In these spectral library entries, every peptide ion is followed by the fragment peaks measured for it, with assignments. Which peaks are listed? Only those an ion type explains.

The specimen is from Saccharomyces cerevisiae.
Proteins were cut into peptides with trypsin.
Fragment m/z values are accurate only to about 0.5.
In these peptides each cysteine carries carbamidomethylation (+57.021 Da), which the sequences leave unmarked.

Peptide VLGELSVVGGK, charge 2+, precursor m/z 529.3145
213.2	9	b2
261.2	5	y3
360.3	13	y4
371.3	3	a4
399.3	7	b4
441.3	3	y5-H2O
459.3	4	y5
479.8	4	y10 2+
546.4	33	y6
547.4	10	y6 isotope
659.4	31	y7
660.4	13	y7 isotope
845.5	100	y9
846.5	51	y9 isotope
958.6	10	y10
959.6	3	y10 isotope
Posterior probability: 0.99